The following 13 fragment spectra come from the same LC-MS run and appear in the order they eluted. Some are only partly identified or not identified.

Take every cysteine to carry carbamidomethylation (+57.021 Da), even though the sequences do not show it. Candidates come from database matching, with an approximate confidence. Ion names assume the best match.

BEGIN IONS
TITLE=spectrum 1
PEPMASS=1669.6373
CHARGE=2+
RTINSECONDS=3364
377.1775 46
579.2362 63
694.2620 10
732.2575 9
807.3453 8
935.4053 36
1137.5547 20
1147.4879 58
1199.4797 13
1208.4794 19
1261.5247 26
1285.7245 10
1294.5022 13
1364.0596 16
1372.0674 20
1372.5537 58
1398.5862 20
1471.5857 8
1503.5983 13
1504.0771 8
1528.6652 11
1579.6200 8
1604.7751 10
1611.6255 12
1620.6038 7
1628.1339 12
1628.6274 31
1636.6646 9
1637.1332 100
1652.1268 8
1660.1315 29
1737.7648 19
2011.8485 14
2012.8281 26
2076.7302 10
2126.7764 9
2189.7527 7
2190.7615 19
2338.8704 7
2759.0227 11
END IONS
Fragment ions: 1637.1332 is prec-64^2; 579.2362 is y5; 1372.5537 is y24^2; 1147.4879 is y10; 377.1775 is y3; 935.4053 is y8; 1660.1315 is prec-18^2; 1261.5247 is y11; 2012.8281 is y17; 1398.5862 is y12; 2190.7615 is b19; 1737.7648 is y15; 1208.4794 is y20^2; 1503.5983 is y26^2; 1199.4797 is y20-18^2; 1294.5022 is y22^2; 1611.6255 is y28^2; 2759.0227 is b24; 694.2620 is y6; 2076.7302 is b18; 2126.7764 is b19-64; 732.2575 is b7-18; 1579.6200 is y28-64^2; 807.3453 is y7
Proposed sequence: DTDM[Oxidation]DGVGDQCDN[Deamidated]CPLEHNPDQLDSDSDR picked at isotope +1
How sure: 0.65
Could also be: DTDM[Oxidation]DGVGDQ[Deamidated]CDNCPLEHNPDQLDSDSDR picked at isotope +1, 0.25
From protein: Thrombospondin-1 (THBS1, P07996)
Location: 823-851

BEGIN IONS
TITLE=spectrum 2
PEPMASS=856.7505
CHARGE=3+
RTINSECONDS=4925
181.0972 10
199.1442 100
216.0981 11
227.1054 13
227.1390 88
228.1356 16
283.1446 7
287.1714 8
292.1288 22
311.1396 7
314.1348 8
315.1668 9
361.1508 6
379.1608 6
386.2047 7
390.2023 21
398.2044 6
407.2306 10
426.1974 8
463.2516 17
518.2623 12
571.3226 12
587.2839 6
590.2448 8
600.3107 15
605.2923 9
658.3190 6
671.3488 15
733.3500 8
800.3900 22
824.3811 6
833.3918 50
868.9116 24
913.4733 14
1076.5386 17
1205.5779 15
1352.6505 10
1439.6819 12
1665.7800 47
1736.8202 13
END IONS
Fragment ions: 199.1442 is a2; 227.1390 is b2; 833.3918 is y15^2; 1665.7800 is y15; 868.9116 is y16^2; 800.3900 is y8; 292.1288 is int(YQ); 390.2023 is b3; 1076.5386 is y10; 463.2516 is y5; 228.1356 is int(AGV); 671.3488 is y7; 600.3107 is y6; 1205.5779 is y11; 913.4733 is y9; 1736.8202 is y16; 1439.6819 is y13; 518.2623 is b4; 216.0981 is int(QS); 1352.6505 is y12; 315.1668 is int(SAGV); 605.2923 is b5; 314.1348 is int(PES); 287.1714 is y3-18; 590.2448 is int(PESFE); 733.3500 is b7; 824.3811 is y15-18^2; 587.2839 is b5-18; 379.1608 is int(YQS); 658.3190 is b6-18; 361.1508 is int(YQS-18)
Proposed sequence: [Delta:H(2)C(2)]-SLYQSAGVAPESFEYIEAHGTGTK
How sure: 0.90
Bond coverage: 16 of 23
From protein: Fatty acid synthase (FASN, P49327)
Location: 275-298

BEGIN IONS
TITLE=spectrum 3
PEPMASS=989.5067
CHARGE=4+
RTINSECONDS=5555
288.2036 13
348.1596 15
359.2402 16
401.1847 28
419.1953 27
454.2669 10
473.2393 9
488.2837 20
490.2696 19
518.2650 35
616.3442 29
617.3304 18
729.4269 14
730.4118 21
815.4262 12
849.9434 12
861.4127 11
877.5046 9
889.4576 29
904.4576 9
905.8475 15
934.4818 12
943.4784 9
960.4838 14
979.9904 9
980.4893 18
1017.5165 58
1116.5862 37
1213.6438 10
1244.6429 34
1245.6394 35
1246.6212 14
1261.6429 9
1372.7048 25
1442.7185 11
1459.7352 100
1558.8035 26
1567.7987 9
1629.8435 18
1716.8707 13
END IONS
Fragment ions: 1558.8035 is y29-17^2; 849.9434 is y16^2; 815.4262 is y8; 943.4784 is y9; 1261.6429 is y12-17
Proposed sequence: AM[Oxidation]PVFEKPFYSAEIAESIQVHSPVVHVQANSPEGLK picked at isotope +3
How sure: 0.30
Could also be: AM[Oxidation]PVFEKPFYSAEIAESIQ[Deamidated]VHSPVVHVQANSPEGLK picked at isotope +2, 0.25
Either deamidation, or the instrument picked a heavier isotope.

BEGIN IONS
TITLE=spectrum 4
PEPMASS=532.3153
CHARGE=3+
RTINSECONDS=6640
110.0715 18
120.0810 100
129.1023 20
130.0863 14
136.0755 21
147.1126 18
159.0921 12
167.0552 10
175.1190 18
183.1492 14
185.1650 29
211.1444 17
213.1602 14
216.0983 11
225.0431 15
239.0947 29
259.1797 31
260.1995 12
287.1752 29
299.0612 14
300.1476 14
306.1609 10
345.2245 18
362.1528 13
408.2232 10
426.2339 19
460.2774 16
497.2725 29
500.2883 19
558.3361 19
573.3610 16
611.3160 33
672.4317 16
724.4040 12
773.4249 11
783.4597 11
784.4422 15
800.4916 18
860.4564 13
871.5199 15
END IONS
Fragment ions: 611.3160 is b6; 497.2725 is b5; 129.1023 is y1-18; 426.2339 is b4; 800.4916 is y7; 147.1126 is y1; 211.1444 is b2; 672.4317 is y6; 573.3610 is y5; 460.2774 is y4; 871.5199 is y8; 130.0863 is y1-17; 183.1492 is a2; 724.4040 is b7; 260.1995 is y2; 783.4597 is y7-17; 408.2232 is b4-18
Proposed sequence: [Delta:H(2)C(2)]-LASQANIAQVLAELK
How sure: 0.90
Bond coverage: 11 of 14

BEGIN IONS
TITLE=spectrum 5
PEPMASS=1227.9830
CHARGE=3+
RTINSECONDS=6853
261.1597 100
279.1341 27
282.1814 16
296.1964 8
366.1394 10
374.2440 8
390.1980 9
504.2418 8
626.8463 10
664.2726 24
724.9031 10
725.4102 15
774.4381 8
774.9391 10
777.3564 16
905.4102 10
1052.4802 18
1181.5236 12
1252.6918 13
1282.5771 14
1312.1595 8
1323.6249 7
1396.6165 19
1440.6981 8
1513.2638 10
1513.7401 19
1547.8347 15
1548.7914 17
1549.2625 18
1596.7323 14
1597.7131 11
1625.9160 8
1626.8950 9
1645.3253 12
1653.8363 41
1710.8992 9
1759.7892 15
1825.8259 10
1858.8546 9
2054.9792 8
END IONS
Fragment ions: 261.1597 is b2; 1653.8363 is y28^2; 664.2726 is y5; 1396.6165 is y11; 1052.4802 is y8; 282.1814 is int(PIA); 777.3564 is y6; 1759.7892 is y14; 1596.7323 is y13; 1282.5771 is y10; 1181.5236 is y9; 1645.3253 is y28-17^2; 905.4102 is y7; 1858.8546 is y15; 390.1980 is y3; 374.2440 is b3; 2054.9792 is y17; 296.1964 is int(VPV); 504.2418 is y4; 1625.9160 is b14
Proposed sequence: FLIPIAFQQTNRPVPVVYSLNTEFQLCNNEK picked at isotope +2
How sure: 0.70
Could also be: FLIPIAFQQTN[Deamidated]RPVPVVYSLNTEFQLCNNEK picked at isotope +1, 0.20
Either deamidation, or the instrument picked a heavier isotope.
From protein: Extracellular matrix organizing protein FRAS1 (FRAS1, Q86XX4)
Location: 3639-3669

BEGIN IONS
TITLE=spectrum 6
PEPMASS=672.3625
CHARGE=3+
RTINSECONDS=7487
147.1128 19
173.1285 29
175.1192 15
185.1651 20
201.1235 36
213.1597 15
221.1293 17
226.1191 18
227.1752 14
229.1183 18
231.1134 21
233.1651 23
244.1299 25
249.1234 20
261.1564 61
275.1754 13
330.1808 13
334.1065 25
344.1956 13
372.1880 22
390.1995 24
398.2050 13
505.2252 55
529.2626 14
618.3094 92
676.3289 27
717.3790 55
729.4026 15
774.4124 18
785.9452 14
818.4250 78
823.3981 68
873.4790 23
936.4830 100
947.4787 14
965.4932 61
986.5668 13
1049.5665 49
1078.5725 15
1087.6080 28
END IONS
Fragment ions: 936.4830 is b8; 618.3094 is y5; 818.4250 is y7; 823.3981 is b7; 261.1564 is y2; 965.4932 is y8; 505.2252 is y4; 717.3790 is y6; 1049.5665 is b9; 201.1235 is int(TV); 173.1285 is int(TV-28); 676.3289 is b6; 244.1299 is a3; 390.1995 is y3; 372.1880 is y3-18; 231.1134 is int(FT-18); 249.1234 is int(FT); 185.1651 is int(VL-28); 147.1128 is y1; 229.1183 is int(LD); 221.1293 is int(FT-28); 213.1597 is int(VL); 1078.5725 is y9; 947.4787 is y8-18; 227.1752 is int(LL); 529.2626 is b5
Proposed sequence: GVDKEFFLLFTVLDENK picked at isotope +1
How sure: 0.99
Formula: C95H144N20O28
Bond coverage: 12 of 16
From protein: Hephaestin (HEPH, Q9BQS7)
Location: 573-589

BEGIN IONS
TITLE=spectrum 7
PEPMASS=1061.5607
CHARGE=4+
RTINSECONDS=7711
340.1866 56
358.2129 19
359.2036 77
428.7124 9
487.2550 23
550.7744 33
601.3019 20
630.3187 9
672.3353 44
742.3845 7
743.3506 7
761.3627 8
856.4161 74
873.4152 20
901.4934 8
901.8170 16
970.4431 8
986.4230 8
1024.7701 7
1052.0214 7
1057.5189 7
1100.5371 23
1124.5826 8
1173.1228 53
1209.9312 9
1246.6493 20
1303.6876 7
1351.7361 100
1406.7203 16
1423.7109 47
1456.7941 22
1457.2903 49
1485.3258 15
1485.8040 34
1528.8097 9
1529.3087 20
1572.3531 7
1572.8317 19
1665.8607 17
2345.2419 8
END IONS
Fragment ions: 1351.7361 is y24^2; 359.2036 is y3; 856.4161 is y8; 340.1866 is b3; 1173.1228 is y21^2; 1457.2903 is y26^2+i; 1423.7109 is y13; 672.3353 is b6; 487.2550 is b4; 1100.5371 is b10; 1456.7941 is y26^2; 1246.6493 is y22^2; 601.3019 is b5; 873.4152 is b8; 1529.3087 is y28^2+i; 358.2129 is int(PIF); 1665.8607 is y15; 1485.3258 is y27^2; 1528.8097 is y28^2; 630.3187 is y6; 428.7124 is y8^2; 970.4431 is b9-17; 1124.5826 is y20^2; 2345.2419 is y21; 901.4934 is y24^3; 1572.3531 is y29^2
Proposed sequence: [Delta:H(2)C(2)]-VDVFNANSNLSSGPLPIFPLEQLVNKPVEELPEGVDPSR
How sure: 0.40

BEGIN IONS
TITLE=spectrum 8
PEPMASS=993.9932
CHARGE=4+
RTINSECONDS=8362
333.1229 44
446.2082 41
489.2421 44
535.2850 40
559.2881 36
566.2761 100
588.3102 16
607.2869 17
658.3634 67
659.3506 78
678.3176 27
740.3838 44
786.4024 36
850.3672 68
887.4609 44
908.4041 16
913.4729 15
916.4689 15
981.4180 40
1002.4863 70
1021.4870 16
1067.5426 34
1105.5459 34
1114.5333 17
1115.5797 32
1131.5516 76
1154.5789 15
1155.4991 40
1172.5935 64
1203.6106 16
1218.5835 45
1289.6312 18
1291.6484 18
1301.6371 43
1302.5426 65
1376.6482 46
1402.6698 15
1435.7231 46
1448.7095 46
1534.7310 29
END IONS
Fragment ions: 566.2761 is y10^2; 659.3506 is y6; 1131.5516 is y10; 658.3634 is b6; 1376.6482 is y13; 1218.5835 is y11; 887.4609 is y8; 333.1229 is b3; 489.2421 is y4; 446.2082 is b4; 786.4024 is b7; 559.2881 is b5; 1067.5426 is y10-64; 1534.7310 is y15; 1114.5333 is y10-17; 588.3102 is y5; 1154.5789 is y11-64
Proposed sequence: TCALLVQLFDQSAQSYQELLQSASASPM[Oxidation]DIAVQEGR picked at isotope +2
How sure: 0.70
Could also be: TCALLVQLFDQ[Deamidated]SAQSYQELLQSASASPM[Oxidation]DIAVQEGR picked at isotope +1, 0.10; TCALLVQ[Deamidated]LFDQSAQSYQELLQSASASPM[Oxidation]DIAVQEGR picked at isotope +1, 0.05
Either deamidation, or the instrument picked a heavier isotope.
From protein: Exportin-7 (XPO7, Q9UIA9)
Location: 457-492

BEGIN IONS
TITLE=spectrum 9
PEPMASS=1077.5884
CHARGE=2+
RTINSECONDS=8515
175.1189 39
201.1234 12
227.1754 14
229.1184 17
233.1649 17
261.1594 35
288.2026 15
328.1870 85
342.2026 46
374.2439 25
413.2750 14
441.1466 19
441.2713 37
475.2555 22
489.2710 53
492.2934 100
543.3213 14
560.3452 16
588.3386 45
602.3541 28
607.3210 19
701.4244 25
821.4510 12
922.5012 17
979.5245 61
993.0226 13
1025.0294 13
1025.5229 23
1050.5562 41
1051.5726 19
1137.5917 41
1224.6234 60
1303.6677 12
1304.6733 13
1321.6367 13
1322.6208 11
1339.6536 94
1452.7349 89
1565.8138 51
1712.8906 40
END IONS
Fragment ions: 492.2934 is y4; 1339.6536 is y13; 1452.7349 is y14; 328.1870 is b3; 979.5245 is y9; 1224.6234 is y12; 489.2710 is int(DLLF); 1565.8138 is y15; 342.2026 is int(DLL); 588.3386 is b5; 1137.5917 is y11; 1050.5562 is y10; 1712.8906 is y16; 175.1189 is y1; 441.2713 is b4; 261.1594 is int(LF); 701.4244 is b6; 374.2439 is int(LLF); 607.3210 is y5; 233.1649 is int(LF-28); 922.5012 is y8; 229.1184 is int(DL); 560.3452 is a5; 288.2026 is y2; 227.1754 is int(LL); 413.2750 is a4; 1321.6367 is y13-18; 201.1234 is int(DL-28); 821.4510 is y7; 1322.6208 is y13-17
Proposed sequence: VDLLFLLDSSAGTTLDGFLR picked at isotope +1
How sure: 0.99
Formula: C98H157N23O31
Bond coverage: 15 of 19
From protein: von Willebrand factor A domain-containing protein 2 (VWA2, Q5GFL6)
Location: 342-361

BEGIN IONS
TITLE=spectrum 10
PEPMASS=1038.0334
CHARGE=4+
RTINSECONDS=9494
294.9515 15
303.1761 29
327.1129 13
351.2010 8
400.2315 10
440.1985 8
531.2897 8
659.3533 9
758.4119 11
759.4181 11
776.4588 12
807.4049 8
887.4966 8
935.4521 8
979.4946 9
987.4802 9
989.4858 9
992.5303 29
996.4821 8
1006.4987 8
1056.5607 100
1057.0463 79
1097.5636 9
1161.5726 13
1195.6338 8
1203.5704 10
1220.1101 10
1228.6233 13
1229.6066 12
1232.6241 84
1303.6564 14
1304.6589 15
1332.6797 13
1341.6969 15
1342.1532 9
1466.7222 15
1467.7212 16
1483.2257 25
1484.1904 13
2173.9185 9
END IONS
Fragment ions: 1056.5607 is b21^2; 1232.6241 is y10; 303.1761 is y2; 1467.7212 is y12+i; 1341.6969 is b26^2; 1304.6589 is y11+i; 1466.7222 is y12; 1303.6564 is y11; 1161.5726 is y31^3; 1228.6233 is b24^2; 1332.6797 is b26-18^2; 759.4181 is y6+i; 758.4119 is y6; 1220.1101 is b24-17^2; 989.4858 is y8-17; 659.3533 is y5; 531.2897 is y4
Proposed sequence: HSGLLSALGLALADVVHEAQEPCSLLYAPETFVQLDQR picked at isotope +1
How sure: 0.70
Could also be: HSGLLSALGLALADVVHEAQ[Deamidated]EPCSLLYAPETFVQLDQR, 0.20
Either deamidation, or the instrument picked a heavier isotope.
From protein: 5-oxoprolinase (OPLAH, O14841)
Location: 513-550

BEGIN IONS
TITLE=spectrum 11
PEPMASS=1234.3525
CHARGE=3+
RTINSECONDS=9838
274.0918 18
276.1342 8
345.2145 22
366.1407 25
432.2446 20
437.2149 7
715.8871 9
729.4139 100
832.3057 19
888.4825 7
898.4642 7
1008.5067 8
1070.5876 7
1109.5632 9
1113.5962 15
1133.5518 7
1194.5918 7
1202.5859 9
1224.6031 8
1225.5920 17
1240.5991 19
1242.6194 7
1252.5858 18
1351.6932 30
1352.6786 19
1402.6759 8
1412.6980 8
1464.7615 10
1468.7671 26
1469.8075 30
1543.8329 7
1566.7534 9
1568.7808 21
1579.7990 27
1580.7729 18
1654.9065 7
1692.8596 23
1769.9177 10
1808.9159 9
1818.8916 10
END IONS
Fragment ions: 729.4139 is y7; 345.2145 is y3; 432.2446 is y4; 715.8871 is b13^2; 1654.9065 is y16; 1070.5876 is y20-17^2; 1543.8329 is b14
Proposed sequence: AILEGTKPMTLFQIQFLNSVGDLLDLIPSLSPTK picked at isotope +1
How sure: 0.45
Could also be: AILEGTKPMTLFQIQFLN[Deamidated]SVGDLLDLIPSLSPTK, 0.15
Either deamidation, or the instrument picked a heavier isotope.

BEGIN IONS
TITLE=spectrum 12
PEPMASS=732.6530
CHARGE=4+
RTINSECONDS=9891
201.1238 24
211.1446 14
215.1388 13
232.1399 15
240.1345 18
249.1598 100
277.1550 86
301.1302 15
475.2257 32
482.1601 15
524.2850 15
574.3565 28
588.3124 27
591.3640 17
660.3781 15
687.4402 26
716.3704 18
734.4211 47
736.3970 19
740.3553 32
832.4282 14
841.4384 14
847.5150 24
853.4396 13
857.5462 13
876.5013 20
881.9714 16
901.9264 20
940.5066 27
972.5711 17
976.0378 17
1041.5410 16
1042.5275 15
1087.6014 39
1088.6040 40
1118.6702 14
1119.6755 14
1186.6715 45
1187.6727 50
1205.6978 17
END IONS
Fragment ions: no ion series assigned
Proposed sequence: not identified

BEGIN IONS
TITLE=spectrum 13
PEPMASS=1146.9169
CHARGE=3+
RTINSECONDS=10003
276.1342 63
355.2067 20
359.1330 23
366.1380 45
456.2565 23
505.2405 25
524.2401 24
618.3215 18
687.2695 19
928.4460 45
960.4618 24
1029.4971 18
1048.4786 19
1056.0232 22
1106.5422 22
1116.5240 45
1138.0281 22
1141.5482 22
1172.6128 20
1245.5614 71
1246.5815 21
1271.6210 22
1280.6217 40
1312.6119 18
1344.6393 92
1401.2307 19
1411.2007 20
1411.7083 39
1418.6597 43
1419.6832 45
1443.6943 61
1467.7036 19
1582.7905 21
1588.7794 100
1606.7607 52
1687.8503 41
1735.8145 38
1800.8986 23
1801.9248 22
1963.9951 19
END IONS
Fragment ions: 1588.7794 is y14; 276.1342 is b2; 1418.6597 is y12; 1687.8503 is y15; 505.2405 is b5; 1800.8986 is y16; 1271.6210 is y11; 355.2067 is y3; 1963.9951 is y17; 618.3215 is b6
Proposed sequence: FQSAAIGALQEASEAYLVGLFEDTNLCAIHAK picked at isotope +1
How sure: 0.80
Could also be: FQSAAIGALQ[Deamidated]EASEAYLVGLFEDTNLCAIHAK, 0.10
Either deamidation, or the instrument picked a heavier isotope.
From protein: Histone H3.3 (H3-3A, P84243)
Location: 85-116

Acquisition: Derived from Homo sapiens. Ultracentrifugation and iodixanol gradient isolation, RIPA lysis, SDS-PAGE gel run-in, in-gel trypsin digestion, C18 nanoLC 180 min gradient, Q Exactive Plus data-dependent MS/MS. Protease: trypsin. Acquired on Q Exactive Plus with HCD.